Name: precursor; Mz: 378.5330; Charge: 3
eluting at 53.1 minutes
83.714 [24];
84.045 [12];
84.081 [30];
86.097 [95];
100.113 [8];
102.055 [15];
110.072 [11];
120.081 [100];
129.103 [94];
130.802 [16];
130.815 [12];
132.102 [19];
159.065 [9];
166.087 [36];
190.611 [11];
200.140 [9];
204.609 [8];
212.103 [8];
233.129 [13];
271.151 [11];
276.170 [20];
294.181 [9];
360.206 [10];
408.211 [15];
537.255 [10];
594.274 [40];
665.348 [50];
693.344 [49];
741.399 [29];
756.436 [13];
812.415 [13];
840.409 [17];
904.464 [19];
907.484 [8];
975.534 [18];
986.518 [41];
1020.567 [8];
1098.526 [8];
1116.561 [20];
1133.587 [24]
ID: NRHEGVFKF 99%
Modified residues: none; Molecular formula: C52H76N16O13; Calculated monoisotopic mass: 1132.5778 Da; Precursor mass error: -0.5 ppm; Share of listed intensity explained: 49%; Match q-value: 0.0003; Protein match: ETS-related transcription factor Elf-3 (ELF3, P78545); Location: 297-305; Species: Homo sapiens; Observed mass: 1132.577 Da; Order taken from the database: N1-R2
Identified fragments: y1 = 166.087 | y2 = 294.181 | b2 = 271.151 | b3 = 408.211 | b3++ = 204.609 | b4 = 537.255 | b5 = 594.274 | b6 = 693.344 | b7 = 840.409 | y2-H2O = 276.170 | a6 = 665.348 | a7 = 812.415 | precursor = 1133.587 | immonium E-H2O = 84.045 | immonium K-NH3 = 84.081 | immonium E = 102.055 | immonium H = 110.072 | immonium F = 120.081

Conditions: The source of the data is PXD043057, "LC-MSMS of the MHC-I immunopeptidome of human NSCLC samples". The analysed material came from Homo sapiens. Experimental condition: material: lung tumor tissue; clinical group: non-small cell lung carcinoma; extract: MHC class I immunoprecipitation (W6/32), eluted peptides. Note that the peptides were measured with no protease digestion. Measurements were performed with orbitrap as the instrument.